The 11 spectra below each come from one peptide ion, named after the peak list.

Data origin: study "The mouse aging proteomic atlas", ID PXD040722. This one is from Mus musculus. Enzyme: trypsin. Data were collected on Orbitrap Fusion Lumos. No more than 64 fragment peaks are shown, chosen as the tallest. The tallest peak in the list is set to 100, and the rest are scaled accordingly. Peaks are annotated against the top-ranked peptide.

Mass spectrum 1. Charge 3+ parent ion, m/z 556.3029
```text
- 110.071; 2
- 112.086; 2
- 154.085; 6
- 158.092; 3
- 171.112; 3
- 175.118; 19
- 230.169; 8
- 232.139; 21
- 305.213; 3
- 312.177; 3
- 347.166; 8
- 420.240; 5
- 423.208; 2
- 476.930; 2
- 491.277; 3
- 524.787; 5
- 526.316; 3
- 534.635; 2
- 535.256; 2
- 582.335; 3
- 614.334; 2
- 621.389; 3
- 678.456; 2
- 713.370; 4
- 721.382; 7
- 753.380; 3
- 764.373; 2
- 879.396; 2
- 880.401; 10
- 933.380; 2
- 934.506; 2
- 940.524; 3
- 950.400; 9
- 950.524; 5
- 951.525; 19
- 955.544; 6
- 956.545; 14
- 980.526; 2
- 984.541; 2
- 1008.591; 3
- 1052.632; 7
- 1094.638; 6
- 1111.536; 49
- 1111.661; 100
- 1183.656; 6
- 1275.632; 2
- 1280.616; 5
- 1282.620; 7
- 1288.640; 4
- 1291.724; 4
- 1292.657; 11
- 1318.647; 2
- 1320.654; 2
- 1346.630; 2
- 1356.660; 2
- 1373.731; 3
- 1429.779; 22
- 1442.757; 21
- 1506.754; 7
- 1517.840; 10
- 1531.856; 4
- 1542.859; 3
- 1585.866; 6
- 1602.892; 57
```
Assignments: 110.071 H immonium, 112.086 R-NH3 immonium, 158.092 y1-NH3, 175.118 y1, 305.213 cleaved tag, 312.177 y2, 420.240 b1, 423.208 y3-NH3, 614.334 b5²⁺, 1183.656 y7-CH4SO, 1291.724 b6-CH4SO
Peptide: [TMTpro]-DK[TMTpro]NNM[Oxidation]QHR
Conf.: highly likely, 90%
Other possibilities: n/a
Mods: a TMTpro tag on the N-terminus, a TMTpro tag on K2 and oxidation on M5
Chemical formula: C56[13C]14H117N19[15N]4O21S
Source protein: Heterogeneous nuclear ribonucleoprotein H3 (Hnrnph3, D3Z3N4)

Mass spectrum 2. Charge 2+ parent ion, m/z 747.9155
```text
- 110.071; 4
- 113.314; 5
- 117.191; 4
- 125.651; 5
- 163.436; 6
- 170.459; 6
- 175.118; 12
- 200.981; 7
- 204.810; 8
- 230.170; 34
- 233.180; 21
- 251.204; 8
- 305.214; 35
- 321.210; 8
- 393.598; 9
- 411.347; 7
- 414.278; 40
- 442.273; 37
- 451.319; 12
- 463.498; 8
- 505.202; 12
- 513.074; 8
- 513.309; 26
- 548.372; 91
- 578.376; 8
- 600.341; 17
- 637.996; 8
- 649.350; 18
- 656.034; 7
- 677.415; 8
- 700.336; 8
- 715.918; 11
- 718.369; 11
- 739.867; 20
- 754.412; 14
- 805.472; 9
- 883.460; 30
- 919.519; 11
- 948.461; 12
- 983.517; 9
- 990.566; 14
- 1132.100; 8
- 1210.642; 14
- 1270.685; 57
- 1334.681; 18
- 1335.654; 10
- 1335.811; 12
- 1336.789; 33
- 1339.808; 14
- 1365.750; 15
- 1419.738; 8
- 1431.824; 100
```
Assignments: 110.071 H immonium, 305.214 cleaved tag, 414.278 a1, 442.273 b1, 451.319 y1, 513.309 b2, 548.372 y2, 600.341 b3, 677.415 y3, 715.918 parent-CH4SO²⁺, 754.412 b5-CH4SO, 883.460 b6-CH4SO
Peptide: [TMTpro]-HASM[Oxidation]AEPK[TMTpro]
Conf.: almost certain, 99%
Other possibilities: n/a
Mods: a TMTpro tag on the N-terminus, oxidation on M4 and a TMTpro tag on K8
Chemical formula: C52[13C]14H109N13[15N]4O19S
Source protein: Beta-2-microglobulin (B2m, P01887)

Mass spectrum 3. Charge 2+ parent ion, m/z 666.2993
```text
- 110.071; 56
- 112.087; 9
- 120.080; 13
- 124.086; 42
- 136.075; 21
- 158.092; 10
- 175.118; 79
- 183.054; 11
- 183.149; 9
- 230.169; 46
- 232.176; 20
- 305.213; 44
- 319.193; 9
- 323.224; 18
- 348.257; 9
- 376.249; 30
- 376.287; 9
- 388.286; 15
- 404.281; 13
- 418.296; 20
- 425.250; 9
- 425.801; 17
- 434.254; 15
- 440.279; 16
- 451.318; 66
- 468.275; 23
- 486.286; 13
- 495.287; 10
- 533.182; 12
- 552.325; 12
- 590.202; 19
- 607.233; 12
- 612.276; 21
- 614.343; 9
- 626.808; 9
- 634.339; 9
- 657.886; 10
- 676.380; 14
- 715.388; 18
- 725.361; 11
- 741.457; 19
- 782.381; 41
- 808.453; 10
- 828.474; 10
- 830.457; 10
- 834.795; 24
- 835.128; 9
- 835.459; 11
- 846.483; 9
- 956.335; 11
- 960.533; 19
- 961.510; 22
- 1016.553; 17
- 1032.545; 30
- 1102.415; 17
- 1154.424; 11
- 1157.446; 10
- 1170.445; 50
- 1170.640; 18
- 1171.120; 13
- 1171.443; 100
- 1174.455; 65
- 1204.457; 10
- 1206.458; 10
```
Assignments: 112.087 R-NH3 immonium, 158.092 y1-NH3, 175.118 y1, 305.213 cleaved tag, 348.257 a1, 376.249 b1, 533.182 y4-NH3, 590.202 y5-NH3, 607.233 y5, 612.276 b3, 725.361 b4, 782.381 b5, 956.335 y8
Peptide: [+304.2071]-AC[+45.9877]SLGPC[+45.9877]ER
Conf.: highly likely, 90%
Other possibilities: n/a
Source protein: ADAMTS-like protein 4 (Adamtsl4, Q80T21)

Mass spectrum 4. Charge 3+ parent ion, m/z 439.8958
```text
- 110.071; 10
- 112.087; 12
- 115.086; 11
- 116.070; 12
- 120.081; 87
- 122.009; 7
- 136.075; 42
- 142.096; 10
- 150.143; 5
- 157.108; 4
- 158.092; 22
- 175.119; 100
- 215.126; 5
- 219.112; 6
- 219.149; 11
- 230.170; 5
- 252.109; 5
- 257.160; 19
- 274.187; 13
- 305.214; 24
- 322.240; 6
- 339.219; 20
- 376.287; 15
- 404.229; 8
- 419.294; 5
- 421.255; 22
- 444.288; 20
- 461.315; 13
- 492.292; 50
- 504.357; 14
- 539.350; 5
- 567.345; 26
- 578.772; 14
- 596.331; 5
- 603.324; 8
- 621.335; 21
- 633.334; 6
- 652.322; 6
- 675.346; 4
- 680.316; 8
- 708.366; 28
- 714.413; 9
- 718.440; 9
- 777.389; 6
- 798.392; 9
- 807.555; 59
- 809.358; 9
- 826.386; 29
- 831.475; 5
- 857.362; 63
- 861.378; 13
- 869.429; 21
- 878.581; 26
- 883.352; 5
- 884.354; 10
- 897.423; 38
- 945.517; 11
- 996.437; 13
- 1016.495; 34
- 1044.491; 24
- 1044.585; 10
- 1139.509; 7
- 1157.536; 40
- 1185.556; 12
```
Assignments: 112.087 R-NH3 immonium, 120.081 F immonium, 157.108 y1-H2O, 158.092 y1-NH3, 175.119 y1, 219.112 internal AF, 257.160 y2-NH3, 274.187 y2, 305.214 cleaved tag, 404.229 y3-NH3, 421.255 y3, 461.315 b1, 492.292 y4, 603.324 y5-H2O, 621.335 y5, 680.316 b3-NH3, 708.366 y6, 798.392 a4, 809.358 b4-NH3, 826.386 b4, 857.362 y7, 869.429 a5, 897.423 b5, 1016.495 a6, 1044.491 b6
Peptide: [+304.2071]-RC[+45.9877]SEAFVR
Conf.: highly likely, 90%
Other possibilities: n/a
Source protein: Carnitine O-palmitoyltransferase 2, mitochondrial (Cpt2, P52825)

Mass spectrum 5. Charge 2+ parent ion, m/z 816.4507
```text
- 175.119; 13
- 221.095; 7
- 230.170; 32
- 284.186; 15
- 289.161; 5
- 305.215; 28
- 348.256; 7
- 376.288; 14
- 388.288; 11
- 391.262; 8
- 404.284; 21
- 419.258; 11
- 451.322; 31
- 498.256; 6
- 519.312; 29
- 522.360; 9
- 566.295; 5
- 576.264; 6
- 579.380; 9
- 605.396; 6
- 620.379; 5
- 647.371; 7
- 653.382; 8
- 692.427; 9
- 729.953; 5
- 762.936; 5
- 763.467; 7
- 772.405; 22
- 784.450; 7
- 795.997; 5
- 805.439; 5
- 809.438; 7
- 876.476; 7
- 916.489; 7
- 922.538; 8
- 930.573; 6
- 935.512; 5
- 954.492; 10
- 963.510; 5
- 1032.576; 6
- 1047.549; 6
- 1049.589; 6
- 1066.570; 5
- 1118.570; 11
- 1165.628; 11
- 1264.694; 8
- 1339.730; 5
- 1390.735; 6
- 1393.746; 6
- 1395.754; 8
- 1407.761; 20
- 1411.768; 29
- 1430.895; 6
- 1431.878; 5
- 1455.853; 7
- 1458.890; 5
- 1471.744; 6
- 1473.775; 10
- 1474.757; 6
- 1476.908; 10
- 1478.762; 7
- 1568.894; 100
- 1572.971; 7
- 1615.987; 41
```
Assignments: 305.215 cleaved tag, 376.288 a1, 404.284 b1, 451.322 y1, 519.312 b2, 522.360 y2, 605.396 y3-CH4SO, 647.371 b3, 692.427 y4-CH4SO, 763.467 y5-CH4SO, 784.450 parent-CH4SO²⁺, 805.439 b5, 876.476 b6, 935.512 a7, 963.510 b7, 1049.589 y8-CH4SO
Peptide: [TMTpro]-VDQGTASM[Oxidation]AK[TMTpro]
Conf.: almost certain, 99%
Other possibilities: n/a
Mods: a TMTpro tag on the N-terminus, oxidation on M8 and a TMTpro tag on K10
Chemical formula: C56[13C]14H120N14[15N]4O23S
Source protein: Isoform 2 of Inhibitor of nuclear factor kappa-B kinase-interacting protein (Ikbip, Q9DBZ1-2)

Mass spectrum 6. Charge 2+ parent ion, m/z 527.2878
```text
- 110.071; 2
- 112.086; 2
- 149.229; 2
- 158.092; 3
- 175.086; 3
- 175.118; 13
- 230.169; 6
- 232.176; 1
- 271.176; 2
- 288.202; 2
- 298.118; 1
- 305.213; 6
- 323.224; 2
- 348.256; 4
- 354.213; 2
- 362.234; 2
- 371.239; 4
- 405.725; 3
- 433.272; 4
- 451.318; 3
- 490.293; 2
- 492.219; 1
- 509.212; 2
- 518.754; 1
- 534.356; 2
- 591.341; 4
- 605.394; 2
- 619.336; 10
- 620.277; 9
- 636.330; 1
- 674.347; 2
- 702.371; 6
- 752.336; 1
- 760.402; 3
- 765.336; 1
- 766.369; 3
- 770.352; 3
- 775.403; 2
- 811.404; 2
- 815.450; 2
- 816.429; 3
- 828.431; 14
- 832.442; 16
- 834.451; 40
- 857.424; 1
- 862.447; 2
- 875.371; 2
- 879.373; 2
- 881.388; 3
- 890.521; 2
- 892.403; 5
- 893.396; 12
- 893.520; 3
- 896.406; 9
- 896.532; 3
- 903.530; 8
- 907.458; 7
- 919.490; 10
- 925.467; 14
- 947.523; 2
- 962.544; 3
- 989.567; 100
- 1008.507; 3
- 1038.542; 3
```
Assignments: 112.086 R-NH3 immonium, 158.092 y1-NH3, 175.118 y1, 271.176 y2-NH3, 288.202 y2, 305.213 cleaved tag, 362.234 b1, 371.239 y3-CH4SO, 433.272 b2, 490.293 b3, 591.341 a4, 619.336 b4, 702.371 b5-CH4SO, 766.369 b5, 815.450 b6-CH4SO
Peptide: [TMTpro]-GAGEM[Oxidation]LR
Conf.: highly likely, 90%
Other possibilities: n/a
Mods: a TMTpro tag on the N-terminus and oxidation on M5
Chemical formula: C37[13C]7H77N11[15N]2O14S

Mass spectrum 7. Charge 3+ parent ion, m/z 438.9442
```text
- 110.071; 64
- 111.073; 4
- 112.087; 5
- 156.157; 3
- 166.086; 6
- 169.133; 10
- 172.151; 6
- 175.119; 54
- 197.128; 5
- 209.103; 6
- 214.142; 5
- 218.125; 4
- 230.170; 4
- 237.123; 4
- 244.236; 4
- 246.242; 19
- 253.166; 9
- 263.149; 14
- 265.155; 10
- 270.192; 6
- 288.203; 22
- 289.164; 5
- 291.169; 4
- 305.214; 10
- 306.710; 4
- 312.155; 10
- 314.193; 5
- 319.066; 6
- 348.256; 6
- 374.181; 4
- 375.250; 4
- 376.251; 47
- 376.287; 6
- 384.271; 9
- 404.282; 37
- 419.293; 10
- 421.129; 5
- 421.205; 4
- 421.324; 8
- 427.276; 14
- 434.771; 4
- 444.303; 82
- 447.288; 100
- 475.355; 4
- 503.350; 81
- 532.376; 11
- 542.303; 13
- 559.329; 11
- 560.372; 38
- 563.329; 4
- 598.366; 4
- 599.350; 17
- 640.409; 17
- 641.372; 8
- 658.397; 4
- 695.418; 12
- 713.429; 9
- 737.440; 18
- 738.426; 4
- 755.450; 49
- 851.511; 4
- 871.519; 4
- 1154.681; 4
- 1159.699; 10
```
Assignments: 112.087 R-NH3 immonium, 169.133 internal PV-CO, 175.119 y1, 197.128 internal PV, 214.142 y3-NH3²⁺, 270.192 internal LR, 305.214 cleaved tag, 312.155 internal PVD, 314.193 y2-NH3, 348.256 a1, 376.251 b1, 419.293 a2, 427.276 y3-NH3, 434.771 y7²⁺, 444.303 y3, 447.288 b2, 532.376 a3, 542.303 y4-NH3, 559.329 y4, 560.372 b3, 641.372 y5-NH3, 658.397 y5, 737.440 y6-H2O, 738.426 y6-NH3, 755.450 y6, 851.511 y7-NH3, 871.519 b6
Peptide: [TMTpro]-AAIPVDLRR
Conf.: almost certain, 99%
Other possibilities: n/a
Mods: a TMTpro tag on the N-terminus
Chemical formula: C52[13C]7H104N16[15N]2O15
Source protein: General transcription factor 3C polypeptide 5 (Gtf3c5, Q8R2T8)

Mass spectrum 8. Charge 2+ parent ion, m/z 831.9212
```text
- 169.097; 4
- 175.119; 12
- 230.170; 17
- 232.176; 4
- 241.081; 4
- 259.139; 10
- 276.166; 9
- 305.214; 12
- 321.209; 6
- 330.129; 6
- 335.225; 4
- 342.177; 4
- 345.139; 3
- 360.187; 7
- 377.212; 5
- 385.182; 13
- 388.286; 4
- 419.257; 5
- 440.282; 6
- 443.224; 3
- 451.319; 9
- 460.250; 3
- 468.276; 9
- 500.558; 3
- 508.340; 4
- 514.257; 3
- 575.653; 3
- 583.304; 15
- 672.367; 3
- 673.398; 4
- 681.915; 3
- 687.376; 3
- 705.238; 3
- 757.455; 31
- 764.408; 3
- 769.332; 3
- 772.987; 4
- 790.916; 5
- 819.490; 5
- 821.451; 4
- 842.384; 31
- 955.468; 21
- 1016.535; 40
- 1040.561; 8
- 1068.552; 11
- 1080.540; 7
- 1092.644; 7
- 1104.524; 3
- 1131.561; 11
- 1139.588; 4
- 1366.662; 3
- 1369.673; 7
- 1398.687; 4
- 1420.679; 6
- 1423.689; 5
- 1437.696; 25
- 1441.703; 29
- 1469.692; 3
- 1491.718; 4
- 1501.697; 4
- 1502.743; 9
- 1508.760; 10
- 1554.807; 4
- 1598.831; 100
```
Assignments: 175.119 y1, 259.139 y2-NH3, 276.166 y2, 305.214 cleaved tag, 360.187 y3-NH3, 377.212 y3, 440.282 a1, 460.250 y4-CH4SO, 468.276 b1, 583.304 b2, 757.455 y7-CH4SO, 821.451 y7, 842.384 b5, 955.468 b6, 1016.535 y10-CH4SO, 1040.561 a7, 1068.552 b7, 1080.540 y10, 1131.561 y11-CH4SO, 1139.588 b8, 1369.673 b10-H2O
Peptide: [TMTpro]-YDGSDLIAM[Oxidation]TTR
Conf.: almost certain, 99%
Other possibilities: n/a
Mods: a TMTpro tag on the N-terminus and oxidation on M9
Chemical formula: C64[13C]7H116N16[15N]2O25S
Source protein: Low-density lipoprotein receptor-related protein 2 (Lrp2, A2ARV4)

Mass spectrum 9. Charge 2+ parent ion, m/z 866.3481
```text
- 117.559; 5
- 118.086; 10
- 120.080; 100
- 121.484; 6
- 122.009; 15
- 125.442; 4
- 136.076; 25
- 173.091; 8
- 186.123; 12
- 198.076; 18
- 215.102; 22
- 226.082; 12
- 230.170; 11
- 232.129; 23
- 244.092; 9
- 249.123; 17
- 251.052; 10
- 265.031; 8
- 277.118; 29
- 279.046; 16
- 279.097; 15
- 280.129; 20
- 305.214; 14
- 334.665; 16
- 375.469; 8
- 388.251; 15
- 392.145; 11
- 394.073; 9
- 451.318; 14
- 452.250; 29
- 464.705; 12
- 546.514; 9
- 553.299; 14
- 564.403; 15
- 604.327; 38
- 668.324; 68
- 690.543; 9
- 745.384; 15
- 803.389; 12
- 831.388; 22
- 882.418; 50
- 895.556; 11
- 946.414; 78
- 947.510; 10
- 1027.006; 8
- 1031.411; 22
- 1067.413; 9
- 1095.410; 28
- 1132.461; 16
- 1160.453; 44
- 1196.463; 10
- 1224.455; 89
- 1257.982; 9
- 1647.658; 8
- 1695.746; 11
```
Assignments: 118.086 y1, 120.080 F immonium, 136.076 Y immonium, 215.102 y2-NH3, 226.082 internal EN-H2O, 232.129 y2, 244.092 internal EN, 249.123 internal EF-CO, 251.052 internal C[+45.9877]E-CO, 265.031 internal DC[+45.9877], 277.118 internal EF, 279.046 internal C[+45.9877]E, 279.097 internal DY, 305.214 cleaved tag, 394.073 internal DC[+45.9877]E, 452.250 b1, 553.299 b2, 604.327 b3-CH4SO, 668.324 b3, 803.389 a4, 831.388 b4, 882.418 b5-CH4SO, 946.414 b5, 1031.411 b6-CH4SO, 1067.413 a6, 1095.410 b6, 1160.453 b7-CH4SO, 1196.463 a7, 1224.455 b7
Peptide: [+304.2071]-M[+15.9949]TDYDC[+45.9877]EFENV
Conf.: highly likely, 90%
Other possibilities: n/a
Source protein: Dermatopontin (Dpt, Q9QZZ6)

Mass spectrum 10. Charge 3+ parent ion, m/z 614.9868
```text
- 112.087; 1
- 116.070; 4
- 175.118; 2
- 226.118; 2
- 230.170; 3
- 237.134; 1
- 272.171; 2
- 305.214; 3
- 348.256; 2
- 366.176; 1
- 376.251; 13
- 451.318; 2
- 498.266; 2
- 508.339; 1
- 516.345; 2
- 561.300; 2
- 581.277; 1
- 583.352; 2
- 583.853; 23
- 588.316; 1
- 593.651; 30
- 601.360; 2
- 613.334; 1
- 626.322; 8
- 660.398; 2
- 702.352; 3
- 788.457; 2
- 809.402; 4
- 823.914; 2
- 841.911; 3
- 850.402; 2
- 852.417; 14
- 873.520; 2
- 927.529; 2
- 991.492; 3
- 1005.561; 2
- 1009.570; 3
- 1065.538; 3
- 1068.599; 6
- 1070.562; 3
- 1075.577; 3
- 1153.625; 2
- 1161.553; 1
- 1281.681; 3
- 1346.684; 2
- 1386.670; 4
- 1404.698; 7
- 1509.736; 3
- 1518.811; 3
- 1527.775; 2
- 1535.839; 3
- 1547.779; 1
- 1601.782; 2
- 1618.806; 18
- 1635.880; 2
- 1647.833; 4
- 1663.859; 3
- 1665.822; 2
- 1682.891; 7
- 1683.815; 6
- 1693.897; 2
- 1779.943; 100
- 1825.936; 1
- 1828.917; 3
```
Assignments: 112.087 R-NH3 immonium, 116.070 y1, 305.214 cleaved tag, 348.256 a1, 376.251 b1, 498.266 y4, 583.352 b3-H2O, 593.651 parent-CH4SO³⁺, 601.360 b3, 626.322 y6, 852.417 y8, 927.529 b6-CH4SO, 991.492 y9-NH3, 1070.562 b7-H2O, 1153.625 b8-CH4SO, 1281.681 b10-CH4SO
Peptide: [TMTpro]-APQSM[Oxidation]RPEAGPREP
Conf.: highly likely, 90%
Other possibilities: n/a
Mods: a TMTpro tag on the N-terminus and oxidation on M5
Chemical formula: C71[13C]7H128N22[15N]2O25S
Source protein: von Willebrand factor A domain-containing protein 1 (Vwa1, Q8R2Z5)

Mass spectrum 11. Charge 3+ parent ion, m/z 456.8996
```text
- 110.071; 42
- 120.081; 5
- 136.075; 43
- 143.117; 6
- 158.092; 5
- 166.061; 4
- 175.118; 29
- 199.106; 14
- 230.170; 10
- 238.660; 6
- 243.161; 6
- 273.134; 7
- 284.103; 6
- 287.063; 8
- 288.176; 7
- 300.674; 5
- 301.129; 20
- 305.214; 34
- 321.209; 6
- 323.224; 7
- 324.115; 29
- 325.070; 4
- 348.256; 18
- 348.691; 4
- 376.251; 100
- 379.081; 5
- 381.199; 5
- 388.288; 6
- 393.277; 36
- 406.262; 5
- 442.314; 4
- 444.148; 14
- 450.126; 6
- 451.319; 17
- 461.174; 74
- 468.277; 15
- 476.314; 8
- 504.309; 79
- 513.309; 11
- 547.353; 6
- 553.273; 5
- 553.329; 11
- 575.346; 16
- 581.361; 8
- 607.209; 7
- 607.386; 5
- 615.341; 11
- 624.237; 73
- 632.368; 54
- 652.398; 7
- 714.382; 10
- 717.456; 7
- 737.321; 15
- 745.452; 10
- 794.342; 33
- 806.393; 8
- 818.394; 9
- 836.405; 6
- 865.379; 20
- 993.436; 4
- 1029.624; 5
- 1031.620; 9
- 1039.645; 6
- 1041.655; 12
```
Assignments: 110.071 H immonium, 136.075 Y immonium, 158.092 y1-NH3, 175.118 y1, 273.134 internal YH-CO, 287.063 internal HC[+45.9877], 301.129 internal YH, 305.214 cleaved tag, 324.115 y2, 348.256 a1, 376.251 b1, 444.148 y3-NH3, 450.126 internal YHC[+45.9877], 461.174 y3, 476.314 a2, 504.309 b2, 547.353 a3, 575.346 b3, 607.209 y4-NH3, 615.341 b4-NH3, 624.237 y4, 632.368 b4, 717.456 a5, 737.321 y5, 745.452 b5, 794.342 y6, 865.379 y7, 993.436 y8
Peptide: [+304.2071]-AQAGLYHC[+45.9877]R
Conf.: highly likely, 90%
Other possibilities: n/a
Source protein: Sialoadhesin (Siglec1, Q62230)